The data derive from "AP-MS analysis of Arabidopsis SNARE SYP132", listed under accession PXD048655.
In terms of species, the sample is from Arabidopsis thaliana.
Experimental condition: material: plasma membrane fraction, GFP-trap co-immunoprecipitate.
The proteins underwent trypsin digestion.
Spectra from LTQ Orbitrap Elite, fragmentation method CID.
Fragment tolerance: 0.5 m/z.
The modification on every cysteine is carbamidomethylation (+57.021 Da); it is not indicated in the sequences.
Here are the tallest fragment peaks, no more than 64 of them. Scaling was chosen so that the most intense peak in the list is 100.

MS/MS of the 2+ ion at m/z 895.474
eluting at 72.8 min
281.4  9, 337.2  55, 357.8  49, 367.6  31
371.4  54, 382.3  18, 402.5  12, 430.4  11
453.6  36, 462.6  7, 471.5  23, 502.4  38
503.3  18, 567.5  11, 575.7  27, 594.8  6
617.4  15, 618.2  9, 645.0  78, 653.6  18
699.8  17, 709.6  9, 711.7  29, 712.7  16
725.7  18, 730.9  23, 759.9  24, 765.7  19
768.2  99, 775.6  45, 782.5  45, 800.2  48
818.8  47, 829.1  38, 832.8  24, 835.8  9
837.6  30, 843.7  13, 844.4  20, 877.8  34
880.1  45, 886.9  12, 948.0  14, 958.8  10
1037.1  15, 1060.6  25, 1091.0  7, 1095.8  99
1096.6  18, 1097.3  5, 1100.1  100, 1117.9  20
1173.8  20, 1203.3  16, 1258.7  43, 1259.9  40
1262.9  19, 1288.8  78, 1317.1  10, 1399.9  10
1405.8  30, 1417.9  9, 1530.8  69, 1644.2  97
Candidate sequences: {"VGVQ[+0.9840]FYHDLIDELLK": 0.98}
Intensity explained: 32%
Bonds covered: 11 of 14
Peaks accounted for: y4 502.4 | y5 617.4 | b11^2 645.0 | b12^2 709.6 | y12^2 768.2 | y7 843.7 | y8 958.8 | b9 1060.6 | y9 1095.8 | y9 isotope 1096.6 | y10 1258.7 | b11 1288.8 | y11 1405.8 | b13 1530.8